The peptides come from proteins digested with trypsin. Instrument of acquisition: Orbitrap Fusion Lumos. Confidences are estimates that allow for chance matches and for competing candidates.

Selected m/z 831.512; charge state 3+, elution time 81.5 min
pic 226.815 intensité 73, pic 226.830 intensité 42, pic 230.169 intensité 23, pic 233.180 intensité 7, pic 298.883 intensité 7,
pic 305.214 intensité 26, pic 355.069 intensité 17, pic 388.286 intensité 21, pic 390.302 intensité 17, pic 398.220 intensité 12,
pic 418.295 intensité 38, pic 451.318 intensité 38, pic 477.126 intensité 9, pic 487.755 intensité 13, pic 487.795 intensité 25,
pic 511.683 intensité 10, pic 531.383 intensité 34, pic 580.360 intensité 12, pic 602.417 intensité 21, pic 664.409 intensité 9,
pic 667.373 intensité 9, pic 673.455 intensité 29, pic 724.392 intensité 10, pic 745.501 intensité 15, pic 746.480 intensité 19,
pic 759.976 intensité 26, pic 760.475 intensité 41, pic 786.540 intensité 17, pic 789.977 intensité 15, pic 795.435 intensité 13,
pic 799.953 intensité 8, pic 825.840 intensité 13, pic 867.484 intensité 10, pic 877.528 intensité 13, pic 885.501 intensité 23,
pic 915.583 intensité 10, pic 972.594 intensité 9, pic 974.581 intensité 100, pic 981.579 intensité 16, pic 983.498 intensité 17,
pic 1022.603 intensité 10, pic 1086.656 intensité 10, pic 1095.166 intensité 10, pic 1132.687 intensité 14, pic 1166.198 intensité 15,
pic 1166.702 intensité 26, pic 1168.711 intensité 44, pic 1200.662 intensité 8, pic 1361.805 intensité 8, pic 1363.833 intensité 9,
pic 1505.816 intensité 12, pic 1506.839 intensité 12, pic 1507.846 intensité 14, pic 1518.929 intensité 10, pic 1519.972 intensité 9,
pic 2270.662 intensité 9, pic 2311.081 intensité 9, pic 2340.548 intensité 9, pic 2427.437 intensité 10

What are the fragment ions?
- y_1, 451.32
- y_2, 580.36
- y_5, 877.53
- y_6, 974.58
- y_6++, 487.80
- y_13++, 981.58
- b_1, 418.30
- b_2, 531.38
- b_3, 602.42
- b_4, 673.46
- b_5, 786.54
- b_6, 915.58
- b_7, 972.59
- b_8, 1086.66
- b_9, 1518.93
- b_9++, 759.98
- a_1, 390.30
- parent-NH3+++, 825.84
- cleaved tag, 305.21
- b_9++ M+1, 760.48

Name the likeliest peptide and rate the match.
[TMTpro]-LIAALEGNK[TMTpro]PPSLEK[TMTpro] (0.99)

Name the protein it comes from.
RNA helicase (Bd1370, Q6MN90), residues 412 to 426.

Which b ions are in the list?
b1, b2, b3, b4, b5, b6, b7, b8 and b9.